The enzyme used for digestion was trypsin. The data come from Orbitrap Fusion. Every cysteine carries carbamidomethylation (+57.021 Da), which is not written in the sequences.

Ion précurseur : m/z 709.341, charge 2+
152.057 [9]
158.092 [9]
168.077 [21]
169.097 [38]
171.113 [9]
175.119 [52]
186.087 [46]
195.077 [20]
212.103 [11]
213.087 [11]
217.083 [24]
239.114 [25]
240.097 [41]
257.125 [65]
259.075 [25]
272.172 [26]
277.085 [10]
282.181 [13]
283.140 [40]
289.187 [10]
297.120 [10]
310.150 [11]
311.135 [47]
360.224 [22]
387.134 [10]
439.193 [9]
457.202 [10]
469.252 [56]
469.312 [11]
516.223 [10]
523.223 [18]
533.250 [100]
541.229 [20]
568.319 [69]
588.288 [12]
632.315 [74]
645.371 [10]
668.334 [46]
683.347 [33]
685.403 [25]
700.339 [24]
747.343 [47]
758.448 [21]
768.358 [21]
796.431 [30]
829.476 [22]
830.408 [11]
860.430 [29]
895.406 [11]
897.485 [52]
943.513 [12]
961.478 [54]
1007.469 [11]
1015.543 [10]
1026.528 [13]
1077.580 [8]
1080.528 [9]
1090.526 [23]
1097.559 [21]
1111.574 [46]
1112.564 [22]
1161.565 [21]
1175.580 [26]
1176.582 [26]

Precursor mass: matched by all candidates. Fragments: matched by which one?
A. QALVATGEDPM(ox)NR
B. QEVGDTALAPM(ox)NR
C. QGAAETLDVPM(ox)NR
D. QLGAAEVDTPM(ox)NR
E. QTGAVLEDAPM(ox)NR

C, that is, QGAAETLDVPM(ox)NR. A count of matched b and y ions gives 2 for A, 2 for B, 11 for C, 2 for D and 2 for E.

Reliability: secure
Fragment ions: {"175.119": "y1", "533.250": "y4", "632.315": "y5", "747.343": "y6", "860.430": "y7", "961.478": "y8", "1090.526": "y9", "1161.565": "y10", "186.087": "b2", "257.125": "b3", "457.202": "b5", "469.252": "y4-CH4SO", "516.223": "y4-NH3", "568.319": "y5-CH4SO", "683.347": "y6-CH4SO", "796.431": "y7-CH4SO", "897.485": "y8-CH4SO", "1026.528": "y9-CH4SO", "1097.559": "y10-CH4SO", "168.077": "b2-H2O", "239.114": "b3-H2O", "240.097": "b3-NH3", "310.150": "b4-H2O", "311.135": "b4-NH3", "439.193": "b5-H2O", "541.229": "b6-NH3", "768.358": "b8-H2O", "158.092": "a2", "700.339": "parent-H2O²⁺"}